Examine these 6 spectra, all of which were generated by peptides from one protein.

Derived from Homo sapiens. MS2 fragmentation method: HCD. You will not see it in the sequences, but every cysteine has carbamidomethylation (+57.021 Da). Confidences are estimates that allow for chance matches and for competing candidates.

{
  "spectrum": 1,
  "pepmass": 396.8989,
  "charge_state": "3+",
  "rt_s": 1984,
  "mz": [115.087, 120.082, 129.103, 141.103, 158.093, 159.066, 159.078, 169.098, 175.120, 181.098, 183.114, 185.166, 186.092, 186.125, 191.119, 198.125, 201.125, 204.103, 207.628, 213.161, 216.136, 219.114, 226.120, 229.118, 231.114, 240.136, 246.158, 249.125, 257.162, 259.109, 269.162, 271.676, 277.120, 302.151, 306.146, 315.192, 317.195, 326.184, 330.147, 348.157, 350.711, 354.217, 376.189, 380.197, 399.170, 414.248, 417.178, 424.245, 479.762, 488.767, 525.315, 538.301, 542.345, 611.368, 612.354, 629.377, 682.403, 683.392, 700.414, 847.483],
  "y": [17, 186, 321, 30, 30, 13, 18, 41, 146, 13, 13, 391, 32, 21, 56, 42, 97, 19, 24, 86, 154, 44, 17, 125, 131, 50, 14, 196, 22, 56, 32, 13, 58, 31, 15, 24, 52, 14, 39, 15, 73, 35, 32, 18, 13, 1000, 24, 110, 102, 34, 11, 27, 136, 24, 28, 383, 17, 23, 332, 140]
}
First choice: IVEFASKPAAR - 99%
What each peak is: 175.120 = y1 | 246.158 = y2 | 317.195 = y3 | 414.248 = y4 | 207.628 = y4^2 | 542.345 = y5 | 271.676 = y5^2 | 629.377 = y6 | 315.192 = y6^2 | 700.414 = y7 | 350.711 = y7^2 | 847.483 = y8 | 424.245 = y8^2 | 488.767 = y9^2 | 538.301 = y10^2 | 213.161 = b2 | 158.093 = y1-17 | 525.315 = y5-17 | 611.368 = y6-18 | 612.354 = y6-17 | 682.403 = y7-18 | 683.392 = y7-17 | 479.762 = y9-18^2 | 185.166 = a2 | 141.103 = internal PA-28 | 159.078 = internal AS | 169.098 = internal PA | 191.119 = internal FA-28 | 198.125 = internal SK-18 | 201.125 = internal VE-28 | 216.136 = internal SK | 219.114 = internal FA | 229.118 = internal VE | 240.136 = internal PAA | 249.125 = internal EF-28 | 259.109 = internal EF-18 | 277.120 = internal EF | 306.146 = internal FAS | 330.147 = internal EFA-18 | 348.157 = internal EFA | 376.189 = internal VEF | 120.082 = F immonium

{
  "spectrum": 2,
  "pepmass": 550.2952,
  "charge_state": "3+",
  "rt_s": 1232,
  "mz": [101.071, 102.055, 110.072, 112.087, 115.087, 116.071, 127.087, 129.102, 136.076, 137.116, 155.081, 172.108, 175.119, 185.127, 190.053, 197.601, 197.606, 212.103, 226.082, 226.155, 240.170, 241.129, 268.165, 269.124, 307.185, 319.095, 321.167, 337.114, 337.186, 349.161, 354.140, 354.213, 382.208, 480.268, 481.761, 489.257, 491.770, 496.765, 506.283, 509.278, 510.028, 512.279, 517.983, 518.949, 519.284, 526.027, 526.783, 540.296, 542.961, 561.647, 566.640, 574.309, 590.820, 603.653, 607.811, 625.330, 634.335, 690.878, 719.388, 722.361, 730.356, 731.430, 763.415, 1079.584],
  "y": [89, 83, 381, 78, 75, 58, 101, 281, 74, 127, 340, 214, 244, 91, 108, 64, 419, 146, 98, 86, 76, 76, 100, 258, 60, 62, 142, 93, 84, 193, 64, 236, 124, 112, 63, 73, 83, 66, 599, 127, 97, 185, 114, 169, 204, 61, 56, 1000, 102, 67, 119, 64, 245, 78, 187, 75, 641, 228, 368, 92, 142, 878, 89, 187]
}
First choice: GGPGLSTPGGHPKPPHR - 99%
What each peak is: 175.119 = y1 | 506.283 = y4 | 731.430 = y6 | 491.770 = y9^2 | 1079.584 = y10 | 540.296 = y10^2 | 590.820 = y11^2 | 634.335 = y12^2 | 690.878 = y13^2 | 719.388 = y14^2 | 512.279 = y15^3 | 212.103 = b3 | 269.124 = b4 | 382.208 = b5 | 489.257 = y4-17 | 625.330 = y12-18^2 | 241.129 = a4 | 354.213 = a5 | 127.087 = internal GP-28 | 155.081 = internal GP | 226.155 = internal PK | 268.165 = internal PGL | 349.161 = internal PGGH | 574.309 = internal PGGHPK | 110.072 = H immonium | 112.087 = R-17 immonium

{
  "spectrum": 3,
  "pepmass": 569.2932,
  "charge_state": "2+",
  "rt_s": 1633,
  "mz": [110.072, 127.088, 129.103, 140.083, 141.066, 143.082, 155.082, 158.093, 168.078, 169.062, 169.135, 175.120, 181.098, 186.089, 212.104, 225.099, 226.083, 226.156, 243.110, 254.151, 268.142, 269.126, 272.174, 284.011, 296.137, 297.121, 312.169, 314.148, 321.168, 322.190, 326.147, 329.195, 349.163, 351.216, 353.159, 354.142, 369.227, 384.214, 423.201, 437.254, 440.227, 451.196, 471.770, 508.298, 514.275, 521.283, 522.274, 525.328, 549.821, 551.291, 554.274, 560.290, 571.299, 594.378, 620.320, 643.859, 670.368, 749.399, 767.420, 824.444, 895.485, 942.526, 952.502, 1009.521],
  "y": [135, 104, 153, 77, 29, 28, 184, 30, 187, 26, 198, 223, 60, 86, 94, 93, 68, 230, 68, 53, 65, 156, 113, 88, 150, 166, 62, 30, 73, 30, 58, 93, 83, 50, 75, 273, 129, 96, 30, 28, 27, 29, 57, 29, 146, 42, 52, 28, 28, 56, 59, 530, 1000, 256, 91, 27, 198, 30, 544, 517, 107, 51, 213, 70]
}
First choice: QGGAGPVGGQGPR - 99%
What each peak is: 175.120 = y1 | 272.174 = y2 | 329.195 = y3 | 514.275 = y5 | 571.299 = y6 | 670.368 = y7 | 767.420 = y8 | 384.214 = y8^2 | 824.444 = y9 | 895.485 = y10 | 952.502 = y11 | 1009.521 = y12 | 186.089 = b2 | 243.110 = b3 | 314.148 = b4 | 312.169 = y3-17 | 440.227 = y4-17 | 554.274 = y6-17 | 168.078 = b2-18 | 169.062 = b2-17 | 225.099 = b3-18 | 226.083 = b3-17 | 296.137 = b4-18 | 297.121 = b4-17 | 353.159 = b5-18 | 354.142 = b5-17 | 451.196 = b6-17 | 158.093 = a2 | 560.290 = p-18^2 | 127.088 = internal GP-28 | 155.082 = internal GP | 254.151 = internal GPV

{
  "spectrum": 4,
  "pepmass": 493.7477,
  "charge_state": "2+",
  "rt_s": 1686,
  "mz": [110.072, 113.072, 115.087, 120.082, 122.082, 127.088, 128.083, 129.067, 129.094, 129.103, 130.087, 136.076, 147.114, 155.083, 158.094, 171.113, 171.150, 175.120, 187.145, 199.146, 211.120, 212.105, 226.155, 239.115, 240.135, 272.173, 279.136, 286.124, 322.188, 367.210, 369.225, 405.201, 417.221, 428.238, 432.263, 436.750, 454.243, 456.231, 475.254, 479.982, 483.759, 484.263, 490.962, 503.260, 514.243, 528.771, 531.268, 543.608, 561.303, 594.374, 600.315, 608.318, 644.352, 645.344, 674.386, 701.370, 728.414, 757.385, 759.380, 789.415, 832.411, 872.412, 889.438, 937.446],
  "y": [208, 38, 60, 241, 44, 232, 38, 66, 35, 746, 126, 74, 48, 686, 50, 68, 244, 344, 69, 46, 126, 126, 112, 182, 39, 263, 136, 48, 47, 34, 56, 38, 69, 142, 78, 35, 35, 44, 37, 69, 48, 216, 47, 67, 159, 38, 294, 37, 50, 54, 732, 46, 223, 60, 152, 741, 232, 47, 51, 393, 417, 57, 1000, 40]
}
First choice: PGMGLNQNR - 99%
What each peak is: 175.120 = y1 | 417.221 = y3 | 531.268 = y4 | 644.352 = y5 | 701.370 = y6 | 832.411 = y7 | 889.438 = y8 | 155.083 = b2 | 286.124 = b3 | 456.231 = b5 | 158.094 = y1-17 | 514.243 = y4-17 | 872.412 = y8-17 | 127.088 = a2 | 428.238 = a5 | 171.113 = internal GL

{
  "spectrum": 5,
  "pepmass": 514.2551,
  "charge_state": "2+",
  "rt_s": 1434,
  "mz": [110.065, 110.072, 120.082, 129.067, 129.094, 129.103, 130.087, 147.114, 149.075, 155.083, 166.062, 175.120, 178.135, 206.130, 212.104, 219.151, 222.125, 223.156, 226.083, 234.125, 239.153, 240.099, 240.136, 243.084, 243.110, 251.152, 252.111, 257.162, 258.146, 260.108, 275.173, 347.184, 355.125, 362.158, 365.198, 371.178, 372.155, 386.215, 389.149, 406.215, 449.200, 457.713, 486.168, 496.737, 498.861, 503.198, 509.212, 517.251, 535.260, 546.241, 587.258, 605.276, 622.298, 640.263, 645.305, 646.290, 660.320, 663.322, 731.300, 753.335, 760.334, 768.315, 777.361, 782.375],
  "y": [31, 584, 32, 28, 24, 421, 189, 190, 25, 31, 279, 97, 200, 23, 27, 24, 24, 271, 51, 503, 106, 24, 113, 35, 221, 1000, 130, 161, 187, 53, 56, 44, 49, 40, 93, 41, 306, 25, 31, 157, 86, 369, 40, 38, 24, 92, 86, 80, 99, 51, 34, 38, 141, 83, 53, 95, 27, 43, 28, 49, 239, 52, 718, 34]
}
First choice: LHNQEMQK - 99%
What each peak is: 147.114 = y1 | 275.173 = y2 | 406.215 = y3 | 535.260 = y4 | 663.322 = y5 | 777.361 = y6 | 457.713 = y7^2 | 251.152 = b2 | 365.198 = b3 | 622.298 = b5 | 753.335 = b6 | 129.103 = y1-18 | 130.087 = y1-17 | 257.162 = y2-18 | 258.146 = y2-17 | 517.251 = y4-18 | 645.305 = y5-18 | 646.290 = y5-17 | 760.334 = y6-17 | 449.200 = y7-17^2 | 347.184 = b3-18 | 605.276 = b5-17 | 223.156 = a2 | 243.110 = internal NQ | 252.111 = internal HN | 260.108 = internal MQ | 372.155 = internal NQE | 389.149 = internal QEM | 503.198 = internal NQEM | 509.212 = internal HNQE | 110.072 = H immonium

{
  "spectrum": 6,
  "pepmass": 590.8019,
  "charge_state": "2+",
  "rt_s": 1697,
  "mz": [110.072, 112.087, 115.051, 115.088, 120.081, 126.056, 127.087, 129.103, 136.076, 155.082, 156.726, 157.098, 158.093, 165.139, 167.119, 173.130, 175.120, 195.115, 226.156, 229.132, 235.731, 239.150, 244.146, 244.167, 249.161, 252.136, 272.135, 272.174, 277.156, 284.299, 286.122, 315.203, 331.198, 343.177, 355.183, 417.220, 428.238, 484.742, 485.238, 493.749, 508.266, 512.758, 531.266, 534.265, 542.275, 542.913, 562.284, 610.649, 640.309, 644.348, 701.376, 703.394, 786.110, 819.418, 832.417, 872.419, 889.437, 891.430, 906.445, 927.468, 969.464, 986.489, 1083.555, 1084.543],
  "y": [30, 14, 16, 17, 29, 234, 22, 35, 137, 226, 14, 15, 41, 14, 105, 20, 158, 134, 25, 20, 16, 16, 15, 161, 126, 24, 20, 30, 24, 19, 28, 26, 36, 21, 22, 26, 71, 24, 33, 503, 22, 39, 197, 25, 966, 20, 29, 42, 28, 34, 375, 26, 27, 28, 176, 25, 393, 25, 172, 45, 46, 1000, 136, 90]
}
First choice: PPPGMGLNQNR - 99%
What each peak is: 175.120 = y1 | 417.220 = y3 | 531.266 = y4 | 644.348 = y5 | 701.376 = y6 | 832.417 = y7 | 889.437 = y8 | 986.489 = y9 | 493.749 = y9^2 | 1083.555 = y10 | 542.275 = y10^2 | 195.115 = b2 | 158.093 = y1-17 | 272.135 = y2-17 | 872.419 = y8-17 | 969.464 = y9-17 | 485.238 = y9-17^2 | 167.119 = a2 | 127.087 = internal PG-28 | 155.082 = internal PG | 252.136 = internal PPG | 286.122 = internal PGM | 112.087 = R-17 immonium

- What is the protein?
  Splicing factor, proline- and glutamine-rich (SFPQ, P23246).

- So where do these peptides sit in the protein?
  PPPGMGLNQNR (34-44), PGMGLNQNR (36-44), GGPGLSTPGGHPKPPHR (220-236), IVEFASKPAAR (415-425), LHNQEMQK (552-559), QGGAGPVGGQGPR (669-681).

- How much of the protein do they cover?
  Coverage: 60 of 707 residues, 8%.